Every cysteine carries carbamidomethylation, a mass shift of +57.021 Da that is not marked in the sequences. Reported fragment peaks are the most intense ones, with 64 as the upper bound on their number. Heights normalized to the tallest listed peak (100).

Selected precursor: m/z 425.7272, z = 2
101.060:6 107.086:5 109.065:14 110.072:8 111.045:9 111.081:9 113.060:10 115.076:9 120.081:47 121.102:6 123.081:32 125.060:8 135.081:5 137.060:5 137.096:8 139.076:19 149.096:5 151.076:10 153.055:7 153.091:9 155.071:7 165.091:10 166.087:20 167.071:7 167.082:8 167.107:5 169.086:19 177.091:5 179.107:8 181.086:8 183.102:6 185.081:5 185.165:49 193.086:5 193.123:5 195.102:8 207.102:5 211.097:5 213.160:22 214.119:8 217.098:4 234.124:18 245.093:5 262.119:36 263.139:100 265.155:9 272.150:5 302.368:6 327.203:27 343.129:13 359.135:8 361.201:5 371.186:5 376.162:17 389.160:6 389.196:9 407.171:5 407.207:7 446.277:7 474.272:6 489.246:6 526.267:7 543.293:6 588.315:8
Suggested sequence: LVNFNPF, fairly confident, 95%
Error: +1.6 ppm
Residues whose order the peaks leave open: L1-V2
Annotated peaks:
y2: 263.139
a2: 185.165
F immonium: 120.081
b3: 327.203
b2: 213.160
y1: 166.087
int(NFN): 376.162
b5: 588.315
a4: 446.277
b4: 474.272

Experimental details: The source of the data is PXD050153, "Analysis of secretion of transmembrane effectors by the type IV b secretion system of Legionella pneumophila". Organism(s): Legionella pneumophila. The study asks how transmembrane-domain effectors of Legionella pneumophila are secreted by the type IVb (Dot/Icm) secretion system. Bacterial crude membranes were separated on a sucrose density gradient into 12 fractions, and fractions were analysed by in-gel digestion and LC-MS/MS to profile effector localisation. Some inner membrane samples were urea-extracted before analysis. The sample was digested using trypsin. Fragmentation by HCD; spectra measured on Q Exactive.